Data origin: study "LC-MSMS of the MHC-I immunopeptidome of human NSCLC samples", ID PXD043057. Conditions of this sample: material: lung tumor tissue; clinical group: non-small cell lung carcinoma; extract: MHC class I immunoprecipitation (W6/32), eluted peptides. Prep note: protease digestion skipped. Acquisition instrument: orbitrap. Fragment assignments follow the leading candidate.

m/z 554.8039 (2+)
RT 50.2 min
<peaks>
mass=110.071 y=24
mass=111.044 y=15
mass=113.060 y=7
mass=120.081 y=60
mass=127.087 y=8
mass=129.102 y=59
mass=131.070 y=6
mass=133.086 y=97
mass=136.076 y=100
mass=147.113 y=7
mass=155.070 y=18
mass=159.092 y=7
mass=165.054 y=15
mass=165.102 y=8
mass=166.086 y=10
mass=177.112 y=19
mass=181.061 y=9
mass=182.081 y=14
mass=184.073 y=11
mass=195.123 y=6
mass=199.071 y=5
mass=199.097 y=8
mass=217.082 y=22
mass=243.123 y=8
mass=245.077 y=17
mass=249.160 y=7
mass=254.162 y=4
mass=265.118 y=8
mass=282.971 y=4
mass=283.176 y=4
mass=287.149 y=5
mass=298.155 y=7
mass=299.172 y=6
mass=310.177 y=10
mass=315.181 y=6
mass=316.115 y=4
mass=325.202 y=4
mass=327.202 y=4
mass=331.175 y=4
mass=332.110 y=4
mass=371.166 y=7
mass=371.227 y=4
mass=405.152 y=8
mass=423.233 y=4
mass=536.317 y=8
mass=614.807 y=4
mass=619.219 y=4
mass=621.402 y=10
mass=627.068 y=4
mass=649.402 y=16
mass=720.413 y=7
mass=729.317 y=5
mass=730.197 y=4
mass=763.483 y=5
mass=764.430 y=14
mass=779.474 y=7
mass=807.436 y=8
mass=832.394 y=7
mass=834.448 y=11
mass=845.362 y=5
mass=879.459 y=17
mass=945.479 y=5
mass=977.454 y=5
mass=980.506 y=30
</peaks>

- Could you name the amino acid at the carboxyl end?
  That is phenylalanine (F).

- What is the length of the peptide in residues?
  Residues: 9.

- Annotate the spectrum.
  Imm-F = 120.08 | y1+ = 166.09 | b5++ = 287.15 | y5++ = 325.20 | TDD internal = 332.11 | y3+ = 423.23 | y4+ = 536.32 | y5+ = 649.40 | y6+ = 764.43 | y7+ = 879.46 | y8+ = 980.51

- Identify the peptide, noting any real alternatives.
  KTDDLITRF
ID confidence: high, 99%

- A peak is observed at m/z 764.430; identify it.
  At m/z 764.430: y6+, corresponding to the last 6 residues (DLITRF), charge 1+.

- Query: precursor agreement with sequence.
  Since the calculated m/z is 554.8035, the error works out to +0.7 ppm.

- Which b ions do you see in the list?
  b5.

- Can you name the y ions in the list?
  y1, y3, y4, y5, y6, y7 and y8.